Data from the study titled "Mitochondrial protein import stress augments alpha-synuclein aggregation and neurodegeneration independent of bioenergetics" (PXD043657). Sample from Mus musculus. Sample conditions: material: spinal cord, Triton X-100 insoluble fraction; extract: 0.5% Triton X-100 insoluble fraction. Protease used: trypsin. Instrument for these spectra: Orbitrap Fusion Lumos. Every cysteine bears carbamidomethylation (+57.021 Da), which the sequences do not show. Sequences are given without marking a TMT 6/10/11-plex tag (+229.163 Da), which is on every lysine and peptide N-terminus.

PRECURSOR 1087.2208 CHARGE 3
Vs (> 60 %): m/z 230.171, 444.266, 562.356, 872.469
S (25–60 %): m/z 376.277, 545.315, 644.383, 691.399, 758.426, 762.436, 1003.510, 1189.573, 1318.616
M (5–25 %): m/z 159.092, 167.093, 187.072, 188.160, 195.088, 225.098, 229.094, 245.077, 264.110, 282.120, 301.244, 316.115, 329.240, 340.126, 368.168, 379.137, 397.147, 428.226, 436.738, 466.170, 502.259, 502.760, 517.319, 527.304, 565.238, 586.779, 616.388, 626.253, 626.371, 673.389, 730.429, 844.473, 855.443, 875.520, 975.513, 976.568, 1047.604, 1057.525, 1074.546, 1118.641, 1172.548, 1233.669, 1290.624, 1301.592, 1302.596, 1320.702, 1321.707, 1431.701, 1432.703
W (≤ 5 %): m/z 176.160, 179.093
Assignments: 159.092: imm. W | 167.093: internal GH-CO | 187.072: internal AD | 195.088: internal GH | 225.098: internal HS | 229.094: internal NN | 230.171: whole tag | 245.077: internal DE | 264.110: internal SGH-H2O | 282.120: internal SGH | 301.244: a1 | 316.115: internal ADE | 329.240: b1 | 340.126: internal HSD | 376.277: y1 | 397.147: internal GHSD | 444.266: b2 | 517.319: a3 | 527.304: b3-H2O | 545.315: b3 | 562.356: y2 | 616.388: a4 | 626.371: b4-H2O | 644.383: b4 | 673.389: y3-H2O | 691.399: y3 | 730.429: a5 | 758.426: b5 | 762.436: y4 | 844.473: a6 | 855.443: b6-NH3 | 872.469: b6 | 875.520: y5 | 975.513: a7 | 976.568: y6 | 1003.510: b7 | 1047.604: y7 | 1057.525: b8-NH3 | 1074.546: b8 | 1118.641: y8 | 1172.548: b9-NH3 | 1189.573: b9 | 1233.669: y9 | 1290.624: a10 | 1301.592: b10-NH3 | 1302.596: b10-NH3 iso1 | 1318.616: b10 | 1320.702: y10 | 1321.707: y10 iso1 | 1431.701: b11 | 1432.703: b11 iso1
Top candidate: VDTVNNMADELINSGHSDAATIAEWK, probability 99%
Calculated monoisotopic mass: 3258.6233 Da | Error: +5.3 ppm | Intensity explained: 92% | Bonds covered: 21 of 25 | Organism: Mus musculus | Residues the ladder does not order: I12-H16